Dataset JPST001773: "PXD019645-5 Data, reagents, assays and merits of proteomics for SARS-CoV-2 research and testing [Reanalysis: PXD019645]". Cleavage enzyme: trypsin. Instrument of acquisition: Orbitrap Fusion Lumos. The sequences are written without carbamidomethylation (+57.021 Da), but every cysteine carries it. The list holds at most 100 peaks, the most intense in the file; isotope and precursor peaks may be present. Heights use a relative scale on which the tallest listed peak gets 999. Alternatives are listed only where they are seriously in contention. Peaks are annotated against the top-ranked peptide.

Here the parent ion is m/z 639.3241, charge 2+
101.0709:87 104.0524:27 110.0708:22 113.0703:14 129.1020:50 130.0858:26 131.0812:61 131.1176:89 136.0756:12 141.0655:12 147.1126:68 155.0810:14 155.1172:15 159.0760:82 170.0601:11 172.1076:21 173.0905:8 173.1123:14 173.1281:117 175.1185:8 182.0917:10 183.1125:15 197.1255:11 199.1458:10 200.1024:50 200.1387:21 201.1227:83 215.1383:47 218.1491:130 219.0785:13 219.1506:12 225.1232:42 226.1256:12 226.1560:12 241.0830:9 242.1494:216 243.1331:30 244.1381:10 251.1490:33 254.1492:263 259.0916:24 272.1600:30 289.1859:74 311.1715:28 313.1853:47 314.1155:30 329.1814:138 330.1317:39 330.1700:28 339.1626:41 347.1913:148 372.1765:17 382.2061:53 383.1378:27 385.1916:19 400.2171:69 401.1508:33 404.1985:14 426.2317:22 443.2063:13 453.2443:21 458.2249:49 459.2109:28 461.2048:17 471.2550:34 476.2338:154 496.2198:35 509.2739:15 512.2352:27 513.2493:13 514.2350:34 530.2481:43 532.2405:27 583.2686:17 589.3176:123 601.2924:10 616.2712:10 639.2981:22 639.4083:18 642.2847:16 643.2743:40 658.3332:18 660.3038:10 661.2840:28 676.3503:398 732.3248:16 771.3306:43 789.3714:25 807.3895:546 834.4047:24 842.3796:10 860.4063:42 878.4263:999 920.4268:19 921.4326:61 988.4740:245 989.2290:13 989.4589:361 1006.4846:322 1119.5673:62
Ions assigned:
101.0709	Q immonium
104.0524	M immonium
129.1020	y1-H2O
130.0858	y1-NH3
131.0812	a2
141.0655	b2-H2O
147.1126	y1
159.0760	b2
172.1076	internal QA-CO
200.1024	internal QA
200.1387	y2-H2O
201.1227	y2-NH3
215.1383	internal LE-CO
218.1491	y2
219.0785	internal MS
219.1506	y2 isotope
225.1232	internal LE-H2O
226.1256	internal LE-H2O isotope
241.0830	internal EE-H2O
242.1494	internal LQ
243.1331	internal LE
244.1381	internal LE isotope
254.1492	b3-H2O
259.0916	internal EE
272.1600	b3
313.1853	internal LQA
329.1814	y3-H2O
347.1913	y3
372.1765	internal LEE
382.2061	b4-H2O
400.2171	b4
404.1985	y7^2+
453.2443	b5-H2O
458.2249	y4-H2O
459.2109	y4-NH3
461.2048	internal MSLE
471.2550	b5
476.2338	y4
589.3176	y5
658.3332	y6-H2O
676.3503	y6
789.3714	y7-H2O
807.3895	y7
878.4263	y8
988.4740	y9-H2O
989.4589	y9-NH3
1006.4846	y9
1119.5673	y10
Rank 1: ASLQAMSLEEAK
Assignment confidence: 99%
Competing matches: n/a
Mods: none
Formula: C53H92N14O20S
Theoretical neutral mass: 1276.6333 Da
Precursor mass error: +0.3 ppm
Matched intensity: 80%
Backbone bonds with an ion: 10 of 11
Observed mass: 1276.634 Da
Stretches of unproven order: A1-S2